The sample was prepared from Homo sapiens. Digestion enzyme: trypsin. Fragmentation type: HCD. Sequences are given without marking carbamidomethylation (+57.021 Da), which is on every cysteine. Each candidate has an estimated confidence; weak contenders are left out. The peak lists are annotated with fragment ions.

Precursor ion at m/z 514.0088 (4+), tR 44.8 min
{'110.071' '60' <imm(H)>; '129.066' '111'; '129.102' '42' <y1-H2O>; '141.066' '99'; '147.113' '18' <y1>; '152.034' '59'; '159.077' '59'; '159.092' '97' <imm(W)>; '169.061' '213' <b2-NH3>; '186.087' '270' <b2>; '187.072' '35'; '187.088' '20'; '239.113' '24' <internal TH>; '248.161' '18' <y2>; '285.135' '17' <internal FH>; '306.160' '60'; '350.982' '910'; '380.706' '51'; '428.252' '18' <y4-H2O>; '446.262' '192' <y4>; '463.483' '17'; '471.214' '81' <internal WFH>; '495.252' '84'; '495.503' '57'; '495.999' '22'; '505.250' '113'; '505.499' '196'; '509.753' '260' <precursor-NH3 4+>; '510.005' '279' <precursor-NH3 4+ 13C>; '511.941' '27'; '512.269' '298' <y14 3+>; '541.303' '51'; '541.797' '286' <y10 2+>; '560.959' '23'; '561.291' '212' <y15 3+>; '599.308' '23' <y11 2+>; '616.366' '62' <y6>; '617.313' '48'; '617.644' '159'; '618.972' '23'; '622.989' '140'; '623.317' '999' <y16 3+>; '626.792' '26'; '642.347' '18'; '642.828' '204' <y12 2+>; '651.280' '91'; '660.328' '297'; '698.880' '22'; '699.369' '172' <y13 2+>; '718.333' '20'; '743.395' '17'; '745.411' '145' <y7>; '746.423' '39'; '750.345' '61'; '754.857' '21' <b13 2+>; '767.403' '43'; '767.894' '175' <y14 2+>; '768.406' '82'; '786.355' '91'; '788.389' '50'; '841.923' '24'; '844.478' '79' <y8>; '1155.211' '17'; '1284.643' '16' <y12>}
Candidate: GQWFHISDTHVQ(deam)AVPTTK - 99%
Modifications: deamidation on Q12
Formula: C93H137N25O28
Calculated monoisotopic mass: 2052.0065 Da
Mass error: -0.2 ppm
Protein match: Ubiquitin carboxyl-terminal hydrolase 16 (USP16, Q9Y5T5)
Residues: 791-808
Taxon: Homo sapiens
Measured neutral mass: 2052.006 Da